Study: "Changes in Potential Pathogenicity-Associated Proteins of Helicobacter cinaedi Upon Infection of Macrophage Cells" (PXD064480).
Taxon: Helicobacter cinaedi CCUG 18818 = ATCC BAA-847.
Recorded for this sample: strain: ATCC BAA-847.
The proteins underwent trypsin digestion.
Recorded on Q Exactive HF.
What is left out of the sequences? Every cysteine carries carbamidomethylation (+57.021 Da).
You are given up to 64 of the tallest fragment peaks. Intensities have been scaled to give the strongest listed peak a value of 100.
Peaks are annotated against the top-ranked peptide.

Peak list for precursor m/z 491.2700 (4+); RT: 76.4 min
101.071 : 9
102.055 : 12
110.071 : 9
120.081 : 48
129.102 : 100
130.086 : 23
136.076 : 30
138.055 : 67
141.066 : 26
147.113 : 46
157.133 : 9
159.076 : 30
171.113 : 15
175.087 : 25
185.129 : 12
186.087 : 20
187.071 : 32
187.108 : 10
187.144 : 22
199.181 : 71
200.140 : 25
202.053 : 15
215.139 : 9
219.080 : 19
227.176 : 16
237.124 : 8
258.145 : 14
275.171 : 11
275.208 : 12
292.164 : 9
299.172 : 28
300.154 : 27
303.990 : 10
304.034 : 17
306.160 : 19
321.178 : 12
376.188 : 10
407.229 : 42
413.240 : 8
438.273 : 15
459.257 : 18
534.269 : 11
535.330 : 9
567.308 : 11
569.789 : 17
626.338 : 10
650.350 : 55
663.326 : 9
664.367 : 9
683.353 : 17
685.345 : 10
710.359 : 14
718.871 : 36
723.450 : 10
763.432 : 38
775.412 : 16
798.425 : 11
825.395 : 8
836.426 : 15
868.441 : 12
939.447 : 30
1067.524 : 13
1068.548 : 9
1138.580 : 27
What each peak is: imm(E) 102.055; y1-18 129.102; y1-17 130.086; imm(Y) 136.076; y1 147.113; a2 199.181; b2 227.176; y2 275.208; internal IAN 299.172; internal LGE 300.154; b4 413.240; y3 438.273; y8(2+) 534.269; y4 567.308; y9(2+) 569.789; y10(2+) 626.338; y11(2+) 683.353; y12-17(2+) 710.359; y12(2+) 718.871; y13(2+) 775.412; y6 825.395; y15(2+) 868.441; y7 939.447; y8 1067.524; y9 1138.580
Peptide: ILGEIANIAKNEEEYKK
Probability: 0.99
Could also be: nothing close
Modified residues: none
Chemical formula: C87H144N22O29
Monoisotopic mass: 1961.0470 Da
Error: +2.0 ppm
Bond coverage: 13 of 16
From protein: Chaperone protein HtpG (htpG, A0AAI8MM16)
Taxon: Helicobacter cinaedi
Neutral mass: 1961.051 Da
Residues whose order the peaks leave open: G3-E4